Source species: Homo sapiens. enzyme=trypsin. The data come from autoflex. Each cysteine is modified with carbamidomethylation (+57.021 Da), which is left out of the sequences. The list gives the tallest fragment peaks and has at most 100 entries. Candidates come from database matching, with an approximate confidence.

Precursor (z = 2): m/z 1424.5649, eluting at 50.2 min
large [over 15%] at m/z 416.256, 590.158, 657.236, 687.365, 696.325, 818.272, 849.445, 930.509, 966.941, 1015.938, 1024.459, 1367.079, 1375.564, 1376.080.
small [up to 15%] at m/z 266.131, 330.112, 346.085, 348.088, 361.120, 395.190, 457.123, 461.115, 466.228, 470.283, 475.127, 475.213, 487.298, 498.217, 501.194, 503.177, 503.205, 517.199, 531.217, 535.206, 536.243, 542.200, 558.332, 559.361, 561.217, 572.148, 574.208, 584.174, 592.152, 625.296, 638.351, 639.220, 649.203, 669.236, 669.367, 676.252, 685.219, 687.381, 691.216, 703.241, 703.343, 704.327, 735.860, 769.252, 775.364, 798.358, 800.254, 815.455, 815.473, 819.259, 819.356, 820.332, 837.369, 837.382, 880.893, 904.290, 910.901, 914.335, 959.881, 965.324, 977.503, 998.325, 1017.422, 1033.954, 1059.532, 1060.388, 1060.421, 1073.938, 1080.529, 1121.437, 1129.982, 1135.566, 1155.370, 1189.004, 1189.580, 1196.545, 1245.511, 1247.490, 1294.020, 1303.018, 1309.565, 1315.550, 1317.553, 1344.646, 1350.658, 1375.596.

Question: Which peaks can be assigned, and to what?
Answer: y(3) = 416.256, y(4) = 487.298, y(5) = 558.332, y(6) = 687.381, y(7) = 815.473, y(8) = 930.509, y(9) = 1059.532, y(17)++ = 1015.938, y(19)++ = 1129.982, y(23)++ = 1367.079, b(4) = 475.127, b(5) = 590.158, b(6) = 703.241, b(7) = 818.272, y(6)-H2O = 669.367, y(17)-H3PO4++ = 966.941, y(18)-H3PO4++ = 1024.459, y(22)-NH3++ = 1294.020, b(4)-H2O = 457.123, b(5)-H2O = 572.148, b(6)-H2O = 685.219, b(7)-H2O = 800.254, b(9)-H2O = 1060.421, precursor-H3PO4++ = 1375.596

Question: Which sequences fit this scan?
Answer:
#1 DEDDDIDLFGS[+79.9663]DNEEEDKEAAQLR (confidence 0.99)

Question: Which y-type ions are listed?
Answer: y3, y4, y5, y6, y7, y8, y9, y17, y19 and y23.

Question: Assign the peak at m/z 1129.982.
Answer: The peak at m/z 1129.982 comes from y(19)++, that is, the last 19 residues (IDLFGSDNEEEDKEAAQLR), charge 2+.

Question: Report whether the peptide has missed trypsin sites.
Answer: The count is 1, after K18.

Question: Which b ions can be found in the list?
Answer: b4, b5, b6 and b7.